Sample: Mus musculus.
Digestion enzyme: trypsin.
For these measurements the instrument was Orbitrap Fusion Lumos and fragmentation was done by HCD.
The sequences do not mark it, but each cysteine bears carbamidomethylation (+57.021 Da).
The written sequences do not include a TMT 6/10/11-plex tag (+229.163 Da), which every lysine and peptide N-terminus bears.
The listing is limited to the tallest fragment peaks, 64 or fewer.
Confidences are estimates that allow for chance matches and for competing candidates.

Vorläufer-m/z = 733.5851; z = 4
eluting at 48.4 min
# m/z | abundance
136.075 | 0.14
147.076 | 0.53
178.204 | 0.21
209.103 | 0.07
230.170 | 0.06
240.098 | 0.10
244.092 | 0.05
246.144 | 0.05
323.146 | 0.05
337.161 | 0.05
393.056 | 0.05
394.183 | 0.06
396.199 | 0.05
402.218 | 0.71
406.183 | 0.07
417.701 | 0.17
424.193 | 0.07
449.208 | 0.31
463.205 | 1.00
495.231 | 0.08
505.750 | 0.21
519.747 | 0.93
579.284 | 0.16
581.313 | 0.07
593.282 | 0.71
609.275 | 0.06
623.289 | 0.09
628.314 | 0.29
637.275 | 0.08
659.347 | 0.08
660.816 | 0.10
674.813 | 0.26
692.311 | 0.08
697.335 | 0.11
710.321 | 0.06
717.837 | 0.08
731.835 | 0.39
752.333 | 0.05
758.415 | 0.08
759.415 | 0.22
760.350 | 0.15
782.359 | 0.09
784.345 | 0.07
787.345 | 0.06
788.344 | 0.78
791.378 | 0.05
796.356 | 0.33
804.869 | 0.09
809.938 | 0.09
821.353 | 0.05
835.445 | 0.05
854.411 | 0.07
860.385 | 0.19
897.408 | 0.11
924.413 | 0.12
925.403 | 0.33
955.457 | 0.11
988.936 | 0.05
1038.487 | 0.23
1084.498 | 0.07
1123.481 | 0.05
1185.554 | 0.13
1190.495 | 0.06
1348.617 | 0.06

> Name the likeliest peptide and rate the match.
GDPECHLFYNEQQETGGAHAQSVQ - 99%

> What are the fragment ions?
147.076 = y1; 246.144 = y2; 854.411 = y9; 955.457 = y10; 1084.498 = y11; 402.218 = b2; 628.314 = b4; 788.344 = b5; 925.403 = b6; 463.205 = b6 2+; 1038.487 = b7; 519.747 = b7 2+; 1185.554 = b8; 593.282 = b8 2+; 1348.617 = b9; 674.813 = b9 2+; 731.835 = b10 2+; 796.356 = b11 2+; 860.385 = b12 2+; 924.413 = b13 2+; 988.936 = b14 2+; 787.345 = b11-H2O 2+; 1123.481 = b18-NH3 2+; 760.350 = a5; 897.408 = a6; 209.103 = internal AH; 244.092 = internal NE; 323.146 = internal GGAH; 337.161 = internal HAQ; 424.193 = internal HAQS; 637.275 = internal PECHL; 784.345 = internal PECHLF; 136.075 = immonium Y; 230.170 = intact tag

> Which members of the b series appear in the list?
b2, b4, b5, b6, b7, b8, b9, b10, b11, b12, b13 and b14.

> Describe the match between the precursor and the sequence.
The error is +0.7 ppm, given a calculated m/z of 733.5846.

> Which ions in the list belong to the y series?
y1, y2, y9, y10 and y11.